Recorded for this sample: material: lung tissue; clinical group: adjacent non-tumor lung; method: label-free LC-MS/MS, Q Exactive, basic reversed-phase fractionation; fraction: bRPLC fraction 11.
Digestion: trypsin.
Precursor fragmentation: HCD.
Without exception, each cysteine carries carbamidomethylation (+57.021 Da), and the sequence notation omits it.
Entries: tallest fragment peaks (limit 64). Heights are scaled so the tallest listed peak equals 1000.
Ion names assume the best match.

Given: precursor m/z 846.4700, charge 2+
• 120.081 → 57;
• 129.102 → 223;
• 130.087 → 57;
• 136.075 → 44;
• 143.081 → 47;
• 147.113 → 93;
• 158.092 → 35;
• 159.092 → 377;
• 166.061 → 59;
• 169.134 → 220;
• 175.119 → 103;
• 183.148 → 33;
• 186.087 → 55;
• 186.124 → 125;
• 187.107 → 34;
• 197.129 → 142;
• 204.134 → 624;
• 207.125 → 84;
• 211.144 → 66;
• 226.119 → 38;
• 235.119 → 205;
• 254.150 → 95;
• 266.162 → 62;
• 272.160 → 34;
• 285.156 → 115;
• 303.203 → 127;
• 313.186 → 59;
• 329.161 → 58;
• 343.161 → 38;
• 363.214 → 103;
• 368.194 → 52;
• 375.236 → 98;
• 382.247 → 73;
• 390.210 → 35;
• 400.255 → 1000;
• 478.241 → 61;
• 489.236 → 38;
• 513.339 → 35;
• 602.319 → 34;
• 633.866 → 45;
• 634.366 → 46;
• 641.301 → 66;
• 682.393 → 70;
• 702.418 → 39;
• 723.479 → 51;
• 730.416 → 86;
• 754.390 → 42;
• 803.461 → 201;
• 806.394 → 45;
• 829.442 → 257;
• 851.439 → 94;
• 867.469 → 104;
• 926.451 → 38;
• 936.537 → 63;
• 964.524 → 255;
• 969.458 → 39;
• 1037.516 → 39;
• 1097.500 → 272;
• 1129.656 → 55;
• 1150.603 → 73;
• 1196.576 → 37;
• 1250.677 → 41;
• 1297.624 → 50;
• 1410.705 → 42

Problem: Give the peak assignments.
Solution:
147.113  y1 +K
204.134  y2 +G
303.203  y3 +V
400.255  y4 +P
513.339  y5 +I
723.479  y7 +PL
1129.656  y10 +KDY
633.866  y11²⁺ +H
682.393  y12²⁺ +P
143.081  b1 +(+43.01)-V
329.161  b2 +W
806.394  b6
969.458  b7 +Y
129.102  y1-H2O
130.087  y1-NH3
186.124  y2-H2O
187.107  y2-NH3
382.247  y4-H2O
169.134  internal-PV-CO
183.148  internal-PL-CO
197.129  internal-PV
207.125  internal-PH-CO
211.144  internal-PL
235.119  internal-PH
254.150  internal-PVG
266.162  internal-HK
363.214  internal-PHK
478.241  internal-PHKD
489.236  internal-DYPL
641.301  internal-PHKDY
136.075  imm Y
159.092  imm W
634.366  y11²⁺ isotope

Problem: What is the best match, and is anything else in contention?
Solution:
1. (+43.01)-VWPHKDYPLIPVGK (confidence 0.99)

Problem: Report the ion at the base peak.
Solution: Ion: y4. m/z: 400.255. Corresponds to the last 4 residues (PVGK), charge 1+.